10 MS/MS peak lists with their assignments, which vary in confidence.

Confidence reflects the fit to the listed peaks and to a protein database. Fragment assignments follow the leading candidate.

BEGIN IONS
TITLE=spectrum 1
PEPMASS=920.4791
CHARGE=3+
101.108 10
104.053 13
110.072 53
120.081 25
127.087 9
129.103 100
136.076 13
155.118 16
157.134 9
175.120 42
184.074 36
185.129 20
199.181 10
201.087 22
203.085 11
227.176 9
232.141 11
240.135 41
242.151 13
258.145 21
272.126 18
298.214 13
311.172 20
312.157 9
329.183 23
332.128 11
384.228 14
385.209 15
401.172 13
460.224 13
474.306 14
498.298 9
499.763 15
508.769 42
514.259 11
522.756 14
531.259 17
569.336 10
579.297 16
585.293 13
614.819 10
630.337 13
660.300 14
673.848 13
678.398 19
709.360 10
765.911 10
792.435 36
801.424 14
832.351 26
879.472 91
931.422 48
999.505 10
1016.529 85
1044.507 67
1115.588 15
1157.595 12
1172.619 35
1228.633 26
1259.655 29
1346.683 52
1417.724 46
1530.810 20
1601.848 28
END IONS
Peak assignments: 175.120 y1, 474.306 y4, 678.398 y6, 792.435 y7, 879.472 y8, 1016.529 y9, 508.769 y9^2, 1115.588 y10, 1172.619 y11, 1259.655 y12, 630.337 y12^2, 1346.683 y13, 673.848 y13^2, 1417.724 y14, 709.360 y14^2, 1530.810 y15, 765.911 y15^2, 1601.848 y16, 801.424 y16^2, 258.145 b2, 329.183 b3, 460.224 b4, 531.259 b5, 660.300 b6, 832.351 b8, 931.422 b9, 1044.507 b10, 522.756 b10^2, 1157.595 b11, 579.297 b11^2, 1228.633 b12, 614.819 b12^2, 999.505 y9-NH3, 499.763 y9-H2O^2, 240.135 b2-H2O, 311.172 b3-H2O, 312.157 b3-NH3, 101.108 a1, 157.134 internal IA-CO, 185.129 internal IA, 199.181 internal LI-CO, 201.087 internal EA, 203.085 internal AM, 227.176 internal LI, 272.126 internal GDV, 298.214 internal LIA, 332.128 internal EAM, 385.209 internal GDVL, 104.053 immonium M, 110.072 immonium H, 120.081 immonium F
Suggested sequence: KEAMAEGDVLIALASSGVHSNGFSLVR via the M+1 peak (0.99)
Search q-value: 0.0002

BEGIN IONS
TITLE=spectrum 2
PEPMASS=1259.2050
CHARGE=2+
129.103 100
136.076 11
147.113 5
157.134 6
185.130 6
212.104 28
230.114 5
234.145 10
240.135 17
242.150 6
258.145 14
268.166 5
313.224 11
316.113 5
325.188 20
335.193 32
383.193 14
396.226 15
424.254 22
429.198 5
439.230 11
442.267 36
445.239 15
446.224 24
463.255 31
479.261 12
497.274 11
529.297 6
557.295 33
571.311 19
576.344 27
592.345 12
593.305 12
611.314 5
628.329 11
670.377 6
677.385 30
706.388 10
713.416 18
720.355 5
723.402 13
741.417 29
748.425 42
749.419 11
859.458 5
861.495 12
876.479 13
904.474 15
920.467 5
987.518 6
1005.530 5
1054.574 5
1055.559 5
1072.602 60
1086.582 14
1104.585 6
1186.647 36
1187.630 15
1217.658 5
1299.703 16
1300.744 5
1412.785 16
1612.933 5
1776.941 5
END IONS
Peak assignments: 147.113 y1, 234.145 y2, 335.193 y3, 463.255 y4, 576.344 y5, 677.385 y6, 748.425 y7, 861.495 y8, 1072.602 y10, 1186.647 y11, 1612.933 y15, 185.130 b2, 313.224 b3, 442.267 b4, 571.311 b5, 628.329 b6, 741.417 b7, 904.474 b8, 1005.530 b9, 1104.585 b10, 129.103 y1-H2O, 445.239 y4-H2O, 446.224 y4-NH3, 1054.574 y10-H2O, 1055.559 y10-NH3, 424.254 b4-H2O, 611.314 b6-NH3, 723.402 b7-H2O, 987.518 b9-H2O, 1086.582 b10-H2O, 876.479 b16-NH3^2, 157.134 a2, 713.416 a7, 212.104 internal NP, 230.114 internal QT, 240.135 internal KE-H2O, 242.150 internal IQ, 258.145 internal KE, 316.113 internal EEG, 325.188 internal INP, 396.226 internal PNIA, 429.198 internal EEGI, 439.230 internal INPN, 497.274 internal PNIAT, 136.076 immonium Y
Suggested sequence: ALKEEGIYTVLINPNIATIQTSK via the M+1 peak (0.99)
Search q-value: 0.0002

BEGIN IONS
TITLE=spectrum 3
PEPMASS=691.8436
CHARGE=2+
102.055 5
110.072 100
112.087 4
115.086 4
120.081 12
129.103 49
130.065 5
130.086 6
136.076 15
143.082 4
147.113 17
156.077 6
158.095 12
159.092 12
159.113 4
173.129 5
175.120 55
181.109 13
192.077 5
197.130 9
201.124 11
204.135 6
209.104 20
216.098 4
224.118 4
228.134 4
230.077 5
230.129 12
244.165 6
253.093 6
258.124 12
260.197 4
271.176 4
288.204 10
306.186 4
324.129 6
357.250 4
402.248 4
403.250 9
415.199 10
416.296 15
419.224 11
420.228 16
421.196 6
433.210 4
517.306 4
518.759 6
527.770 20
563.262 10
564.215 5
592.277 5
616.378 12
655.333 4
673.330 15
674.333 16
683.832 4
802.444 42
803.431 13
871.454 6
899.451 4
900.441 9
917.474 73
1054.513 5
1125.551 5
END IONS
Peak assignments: 175.120 y1, 288.204 y2, 616.378 y5, 802.444 y7, 917.474 y8, 527.770 y9^2, 1125.551 y10, 258.124 b2, 158.095 y1-NH3, 271.176 y2-NH3, 899.451 y8-H2O, 900.441 y8-NH3, 518.759 y9-H2O^2, 564.215 b5-NH3, 230.129 a2, 115.086 internal AA-CO, 143.082 internal AA, 181.109 internal AH-CO, 209.104 internal AH, 216.098 internal NT, 228.134 internal IN, 253.093 internal HN[+0.9840], 324.129 internal AHN[+0.9840], 102.055 immonium E, 110.072 immonium H, 112.087 immonium R-NH3, 159.092 immonium W
Suggested sequence: WAAHN[+0.9840]GEINTLR (0.98)
Precursor mass error: -0.9 ppm
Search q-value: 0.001

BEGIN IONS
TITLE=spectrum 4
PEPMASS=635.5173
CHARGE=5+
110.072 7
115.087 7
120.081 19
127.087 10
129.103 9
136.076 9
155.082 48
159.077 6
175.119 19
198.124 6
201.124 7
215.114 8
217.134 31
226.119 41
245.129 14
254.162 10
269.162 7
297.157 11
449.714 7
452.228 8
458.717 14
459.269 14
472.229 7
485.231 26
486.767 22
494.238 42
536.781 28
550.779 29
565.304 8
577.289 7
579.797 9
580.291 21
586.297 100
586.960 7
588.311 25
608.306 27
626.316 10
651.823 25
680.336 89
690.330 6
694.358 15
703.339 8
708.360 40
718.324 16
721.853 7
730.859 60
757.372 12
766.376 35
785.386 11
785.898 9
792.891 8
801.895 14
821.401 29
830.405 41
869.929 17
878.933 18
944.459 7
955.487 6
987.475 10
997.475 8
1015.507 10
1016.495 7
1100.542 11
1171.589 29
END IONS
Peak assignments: 175.119 y1, 459.269 y5, 588.311 y6, 703.339 y7, 486.767 y9^2, 579.797 y11^2, 608.306 y12^2, 651.823 y13^2, 680.336 y14^2, 730.859 y15^2, 766.376 y16^2, 801.895 y17^2, 830.405 y18^2, 878.933 y19^2, 718.324 b6, 458.717 b8^2, 987.475 b9, 494.238 b9^2, 1100.542 b10, 550.779 b10^2, 1171.589 b11, 586.297 b11^2, 708.360 b13^2, 785.386 b15^2, 215.114 y2-NH3, 955.487 y9-NH3, 721.853 y15-H2O^2, 757.372 y16-H2O^2, 792.891 y17-H2O^2, 821.401 y18-H2O^2, 869.929 y19-H2O^2, 449.714 b8-H2O^2, 485.231 b9-H2O^2, 577.289 b11-H2O^2, 626.316 b12-NH3^2, 201.124 a2, 690.330 a6, 127.087 internal PG-CO, 155.082 internal PG, 159.077 internal TG, 217.134 internal PF-CO, 226.119 internal PGA, 245.129 internal PF, 297.157 internal PGAA, 110.072 immonium H, 120.081 immonium F
Suggested sequence: VETHNHPTAIAPFPGAATGSGGEIRDEGAVGR via the M+2 peak (0.99)
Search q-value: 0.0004

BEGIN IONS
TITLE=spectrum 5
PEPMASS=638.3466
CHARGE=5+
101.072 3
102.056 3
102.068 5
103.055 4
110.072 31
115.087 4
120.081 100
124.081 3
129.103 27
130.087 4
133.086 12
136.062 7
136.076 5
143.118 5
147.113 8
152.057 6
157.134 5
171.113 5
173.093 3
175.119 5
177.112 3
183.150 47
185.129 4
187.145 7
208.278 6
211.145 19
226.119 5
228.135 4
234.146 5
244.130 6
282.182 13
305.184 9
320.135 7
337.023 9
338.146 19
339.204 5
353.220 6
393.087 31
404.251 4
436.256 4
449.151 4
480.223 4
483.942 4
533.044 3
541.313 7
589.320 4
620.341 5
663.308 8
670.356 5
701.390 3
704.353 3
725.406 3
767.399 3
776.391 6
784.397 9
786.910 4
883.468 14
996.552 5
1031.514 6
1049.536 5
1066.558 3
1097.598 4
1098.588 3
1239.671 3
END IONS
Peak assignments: 147.113 y1, 234.146 y2, 305.184 y3, 404.251 y4, 541.313 y5, 670.356 y6, 784.397 y7, 883.468 y8, 996.552 y9, 1097.598 y10, 1239.671 y12, 620.341 y12^2, 725.406 y14^2, 483.942 y14^3, 338.146 b3, 663.308 b6, 776.391 b7, 1049.536 b10, 589.320 b11^2, 129.103 y1-H2O, 130.087 y1-NH3, 320.135 b3-H2O, 1031.514 b10-H2O, 786.910 b16-NH3^2, 102.056 a1, 173.093 a2, 143.118 internal IG-CO, 157.134 internal AI-CO, 171.113 internal IG, 183.150 internal PI-CO, 185.129 internal AI, 211.145 internal PI, 226.119 internal AAT-H2O, 244.130 internal AAT, 282.182 internal PIA, 353.220 internal PIAA, 480.223 internal VNEH, 110.072 immonium H, 120.081 immonium F
Suggested sequence: EAHPDILTTAKAIGNGFPIAATIVNEHVASK via the M+2 peak (0.65); else EAHPDILTTAKAIGN[+0.9840]GFPIAATIVNEHVASK via the M+1 peak (0.30)

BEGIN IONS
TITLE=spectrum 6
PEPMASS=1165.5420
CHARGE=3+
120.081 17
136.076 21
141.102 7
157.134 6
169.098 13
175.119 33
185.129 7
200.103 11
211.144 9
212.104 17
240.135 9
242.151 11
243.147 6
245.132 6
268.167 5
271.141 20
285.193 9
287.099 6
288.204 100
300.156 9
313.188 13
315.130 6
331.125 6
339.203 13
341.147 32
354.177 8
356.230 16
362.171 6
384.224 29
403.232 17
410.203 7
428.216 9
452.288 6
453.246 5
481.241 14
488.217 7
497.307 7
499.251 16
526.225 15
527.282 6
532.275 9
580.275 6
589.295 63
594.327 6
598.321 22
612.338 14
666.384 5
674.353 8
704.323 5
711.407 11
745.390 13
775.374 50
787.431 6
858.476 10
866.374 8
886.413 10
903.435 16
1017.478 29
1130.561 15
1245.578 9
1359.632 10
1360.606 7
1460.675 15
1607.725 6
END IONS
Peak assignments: 175.119 y1, 288.204 y2, 403.232 y3, 532.275 y4, 589.295 y5, 775.374 y6, 903.435 y7, 1017.478 y8, 1130.561 y9, 1245.578 y10, 1359.632 y11, 1460.675 y12, 185.129 b2, 242.151 b3, 313.188 b4, 384.224 b5, 497.307 b6, 612.338 b7, 711.407 b8, 858.476 b9, 886.413 y7-NH3, 594.327 b7-H2O, 157.134 a2, 285.193 a4, 356.230 a5, 141.102 internal PA-CO, 169.098 internal PA, 200.103 internal AGA, 212.104 internal PN, 240.135 internal PAA, 271.141 internal AGAA, 300.156 internal ALD, 315.130 internal AAN[+0.9840]G, 331.125 internal TND, 341.147 internal PNE, 362.171 internal DVF, 488.217 internal FPNE, 580.275 internal PNEPAA, 120.081 immonium F, 136.076 immonium Y
Suggested sequence: IAGAALDVFPNEPAAN[+0.9840]GDYFTNDLNQWGEDLR (0.65); else IAGAALDVFPN[+0.9840]EPAANGDYFTNDLNQWGEDLR (0.15); else IAGAALDVFPNEPAANGDYFTNDLNQWGEDLR via the M+1 peak (0.10)

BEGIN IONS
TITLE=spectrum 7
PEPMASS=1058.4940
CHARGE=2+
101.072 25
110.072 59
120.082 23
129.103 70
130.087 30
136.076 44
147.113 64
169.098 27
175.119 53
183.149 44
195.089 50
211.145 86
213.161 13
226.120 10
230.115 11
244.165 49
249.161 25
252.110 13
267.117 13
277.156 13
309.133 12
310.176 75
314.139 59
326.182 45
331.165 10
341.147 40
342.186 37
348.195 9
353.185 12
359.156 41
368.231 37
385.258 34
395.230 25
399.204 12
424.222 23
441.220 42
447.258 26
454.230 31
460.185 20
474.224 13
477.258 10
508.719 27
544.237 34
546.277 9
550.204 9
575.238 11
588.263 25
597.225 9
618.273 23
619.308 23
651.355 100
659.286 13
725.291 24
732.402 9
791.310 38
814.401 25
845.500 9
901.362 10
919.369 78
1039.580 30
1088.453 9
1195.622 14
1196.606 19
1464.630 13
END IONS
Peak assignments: 147.113 y1, 310.176 y2, 441.220 y3, 651.355 y5, 1195.622 y10, 195.089 b2, 575.238 b5, 791.310 b7, 919.369 b8, 508.719 b9^2, 544.237 b10^2, 129.103 y1-H2O, 130.087 y1-NH3, 314.139 b3-H2O, 901.362 b8-H2O, 659.286 b12-H2O^2, 169.098 internal PA, 183.149 internal PL-CO, 211.145 internal PL, 226.120 internal QP, 230.115 internal TQ, 252.110 internal HN, 309.133 internal GHN, 341.147 internal DQP, 342.186 internal PLM, 101.072 immonium Q, 110.072 immonium H, 120.082 immonium F, 136.076 immonium Y
Suggested sequence: HGHNETDQPAFTQPLMYK via the M+2 peak (0.70); else HGHNETDQPAFTQ[+0.9840]PLMYK via the M+1 peak (0.25)

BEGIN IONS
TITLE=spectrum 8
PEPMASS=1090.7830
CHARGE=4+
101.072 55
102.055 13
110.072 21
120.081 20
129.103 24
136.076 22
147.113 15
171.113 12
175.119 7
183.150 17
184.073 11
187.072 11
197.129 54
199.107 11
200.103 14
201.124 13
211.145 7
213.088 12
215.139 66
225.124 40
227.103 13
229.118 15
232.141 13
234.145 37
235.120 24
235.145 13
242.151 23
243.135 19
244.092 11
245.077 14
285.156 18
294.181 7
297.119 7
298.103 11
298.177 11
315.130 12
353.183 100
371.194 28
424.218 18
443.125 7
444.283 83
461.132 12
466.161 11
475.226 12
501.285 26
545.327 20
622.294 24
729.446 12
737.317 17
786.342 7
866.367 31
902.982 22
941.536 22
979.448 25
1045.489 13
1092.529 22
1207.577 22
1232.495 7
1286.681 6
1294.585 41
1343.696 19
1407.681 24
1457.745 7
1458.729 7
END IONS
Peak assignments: 147.113 y1, 234.145 y2, 444.283 y4, 545.327 y5, 729.446 y7, 941.536 y9, 1286.681 y12, 1343.696 y13, 1457.745 y14, 902.982 y17^2, 243.135 b2, 371.194 b3, 129.103 y1-H2O, 225.124 b2-H2O, 353.183 b3-H2O, 424.218 b4-H2O, 102.055 a1, 215.139 a2, 171.113 internal TP-CO, 183.150 internal PI-CO, 187.072 internal AD, 199.107 internal TP, 200.103 internal QA, 201.124 internal IS, 211.145 internal PI, 213.088 internal PD, 227.103 internal EP, 229.118 internal DL, 235.120 internal PH, 242.151 internal LQ, 244.092 internal DQ, 245.077 internal DE, 285.156 internal ING, 298.177 internal PIS, 315.130 internal QAD, 101.072 immonium Q, 110.072 immonium H, 120.081 immonium F, 136.076 immonium Y
Suggested sequence: ELQADEGAEYDQHIEINLNELEPHINGPFTPDLATPISK via the M+2 peak (0.55); else ELQADEGAEYDQHIEIN[+0.9840]LNELEPHINGPFTPDLATPISK via the M+1 peak (0.15); else ELQADEGAEYDQHIEINLN[+0.9840]ELEPHINGPFTPDLATPISK via the M+1 peak (0.10); else something unlisted (0.20)

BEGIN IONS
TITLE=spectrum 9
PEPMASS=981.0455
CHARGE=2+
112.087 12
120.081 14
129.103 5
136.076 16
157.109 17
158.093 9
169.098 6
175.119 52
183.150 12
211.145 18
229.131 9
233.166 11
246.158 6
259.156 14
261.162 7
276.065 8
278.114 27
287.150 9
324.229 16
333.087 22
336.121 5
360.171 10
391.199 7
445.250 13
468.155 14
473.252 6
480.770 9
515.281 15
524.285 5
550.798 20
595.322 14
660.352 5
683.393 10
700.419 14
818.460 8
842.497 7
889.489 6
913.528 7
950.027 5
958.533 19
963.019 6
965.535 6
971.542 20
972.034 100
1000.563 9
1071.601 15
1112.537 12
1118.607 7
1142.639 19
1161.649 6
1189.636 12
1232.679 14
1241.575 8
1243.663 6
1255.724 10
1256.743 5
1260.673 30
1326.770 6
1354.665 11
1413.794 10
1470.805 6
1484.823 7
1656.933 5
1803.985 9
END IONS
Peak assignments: 175.119 y1, 246.158 y2, 700.419 y6, 842.497 y8, 913.528 y9, 1000.563 y10, 1071.601 y11, 1142.639 y12, 1255.724 y13, 1326.770 y14, 1413.794 y15, 1484.823 y16, 1656.933 y18, 1803.985 y19, 818.460 b8, 889.489 b9, 480.770 b10^2, 524.285 b11^2, 1118.607 b12, 1189.636 b13, 595.322 b13^2, 1260.673 b14, 1470.805 b16, 157.109 y1-H2O, 158.093 y1-NH3, 229.131 y2-NH3, 360.171 y3-NH3, 473.252 y4-NH3, 683.393 y6-NH3, 287.150 b2-NH3, 515.281 b11-H2O^2, 550.798 b12-H2O^2, 1243.663 b14-NH3, 1161.649 a13, 1232.679 a14, 971.542 prec-H2O^2, 972.034 prec-NH3^2, 169.098 internal AP, 183.150 internal PL-CO, 211.145 internal PL, 324.229 internal PLL, 391.199 internal FATA, 112.087 immonium R-NH3, 120.081 immonium F
Suggested sequence: RFATASALAASAAAPLLMAR via the M+1 peak (0.99)
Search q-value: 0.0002

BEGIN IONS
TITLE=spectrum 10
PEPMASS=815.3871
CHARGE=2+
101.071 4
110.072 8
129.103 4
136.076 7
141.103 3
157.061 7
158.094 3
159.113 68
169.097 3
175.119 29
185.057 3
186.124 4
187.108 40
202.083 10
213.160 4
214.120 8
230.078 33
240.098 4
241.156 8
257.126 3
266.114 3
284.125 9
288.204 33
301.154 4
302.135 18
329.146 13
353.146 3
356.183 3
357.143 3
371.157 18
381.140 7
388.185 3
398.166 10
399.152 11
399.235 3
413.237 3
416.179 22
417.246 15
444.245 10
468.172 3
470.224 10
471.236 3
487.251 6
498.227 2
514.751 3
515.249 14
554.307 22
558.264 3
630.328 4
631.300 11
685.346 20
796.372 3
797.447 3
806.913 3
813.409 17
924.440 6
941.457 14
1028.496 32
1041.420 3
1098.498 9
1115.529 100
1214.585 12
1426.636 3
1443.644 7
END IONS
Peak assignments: 175.119 y1, 288.204 y2, 417.246 y3, 554.307 y4, 685.346 y5, 813.409 y6, 941.457 y7, 471.236 y7^2, 1028.496 y8, 514.751 y8^2, 1115.529 y9, 558.264 y9^2, 1214.585 y10, 187.108 b2, 302.135 b3, 416.179 b4, 515.249 b5, 158.094 y1-NH3, 399.235 y3-H2O, 796.372 y6-NH3, 924.440 y7-NH3, 1098.498 y9-NH3, 1426.636 y12-NH3, 169.097 b2-H2O, 284.125 b3-H2O, 398.166 b4-H2O, 399.152 b4-NH3, 159.113 a2, 388.185 a4, 487.251 a5, 186.124 internal NV-CO, 202.083 internal DN-CO, 214.120 internal NV, 230.078 internal DN, 257.126 internal QQ, 329.146 internal VDN, 101.071 immonium Q, 110.072 immonium H
Suggested sequence: SVDNVSSQQMHEIR (0.99)
Precursor mass error: +1.2 ppm
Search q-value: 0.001

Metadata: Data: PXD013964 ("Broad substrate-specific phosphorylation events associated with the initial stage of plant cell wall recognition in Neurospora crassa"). Sample source (organism): Neurospora crassa. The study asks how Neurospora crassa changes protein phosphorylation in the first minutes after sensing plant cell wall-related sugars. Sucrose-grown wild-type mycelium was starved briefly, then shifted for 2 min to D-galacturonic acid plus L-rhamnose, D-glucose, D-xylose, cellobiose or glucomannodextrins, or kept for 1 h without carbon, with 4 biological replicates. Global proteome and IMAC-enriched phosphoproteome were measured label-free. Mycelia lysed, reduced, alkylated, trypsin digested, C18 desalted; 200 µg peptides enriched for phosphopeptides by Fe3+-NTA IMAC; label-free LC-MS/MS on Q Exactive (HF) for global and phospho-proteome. Proteins were subjected to digestion with trypsin.